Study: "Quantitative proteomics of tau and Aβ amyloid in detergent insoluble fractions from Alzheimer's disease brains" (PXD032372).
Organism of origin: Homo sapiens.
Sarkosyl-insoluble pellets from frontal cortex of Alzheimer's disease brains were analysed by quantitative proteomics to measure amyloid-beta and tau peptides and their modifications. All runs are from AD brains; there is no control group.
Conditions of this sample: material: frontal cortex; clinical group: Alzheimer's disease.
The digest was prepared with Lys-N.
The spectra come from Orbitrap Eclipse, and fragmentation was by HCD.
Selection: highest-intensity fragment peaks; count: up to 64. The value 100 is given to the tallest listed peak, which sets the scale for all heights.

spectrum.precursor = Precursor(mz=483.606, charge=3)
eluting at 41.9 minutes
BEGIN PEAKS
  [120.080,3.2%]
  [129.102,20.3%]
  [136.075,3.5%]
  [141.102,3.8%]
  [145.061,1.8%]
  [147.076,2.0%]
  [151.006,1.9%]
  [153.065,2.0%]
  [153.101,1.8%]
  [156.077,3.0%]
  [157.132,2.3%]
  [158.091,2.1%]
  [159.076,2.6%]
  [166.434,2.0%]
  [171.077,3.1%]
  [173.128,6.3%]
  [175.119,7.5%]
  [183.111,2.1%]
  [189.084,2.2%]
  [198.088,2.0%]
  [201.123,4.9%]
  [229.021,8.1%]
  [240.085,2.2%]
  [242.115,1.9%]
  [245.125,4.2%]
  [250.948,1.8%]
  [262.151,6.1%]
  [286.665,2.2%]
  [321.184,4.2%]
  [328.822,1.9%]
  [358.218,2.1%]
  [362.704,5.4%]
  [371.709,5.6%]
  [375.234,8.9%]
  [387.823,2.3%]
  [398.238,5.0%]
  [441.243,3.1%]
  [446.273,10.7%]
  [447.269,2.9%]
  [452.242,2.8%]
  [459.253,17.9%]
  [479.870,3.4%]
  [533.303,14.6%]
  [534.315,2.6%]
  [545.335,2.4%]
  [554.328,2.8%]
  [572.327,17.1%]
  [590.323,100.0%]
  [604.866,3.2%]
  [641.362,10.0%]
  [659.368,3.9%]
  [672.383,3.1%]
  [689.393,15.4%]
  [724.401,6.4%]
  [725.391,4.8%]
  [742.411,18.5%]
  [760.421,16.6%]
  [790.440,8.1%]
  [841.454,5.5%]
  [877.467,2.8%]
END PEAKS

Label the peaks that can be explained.
145.061 internal-GS, 158.091 y1-NH3, 159.076 internal-SA, 173.128 internal-LS-CO, 175.119 y1, 183.111 internal-LS-H2O, 201.123 internal-LS, 245.125 y2-NH3, 262.151 y2, 321.184 b7-H2O++, 371.709 b8-H2O++, 375.234 y3, 441.243 b5-H2O, 446.273 y4, 459.253 b5, 533.303 y5, 554.328 b6-H2O, 590.323 y6, 641.362 b7-H2O, 659.368 b7, 689.393 y7, 742.411 b8-H2O, 760.421 b8, 790.440 y8, 877.467 y9

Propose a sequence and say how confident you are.
- KTSAALSTVGSAISR (99%)

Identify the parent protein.
Tumor protein D54 (TPD52L2, O43399), residues 139 to 153.

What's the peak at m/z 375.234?
The peak at m/z 375.234 is assigned to y3, which represents the last 3 residues (ISR), charge 1+.

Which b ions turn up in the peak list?
b5, b7 and b8.

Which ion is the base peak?
The peak at m/z 590.323 is the ion y6, which here means the last 6 residues (GSAISR), charge 1+.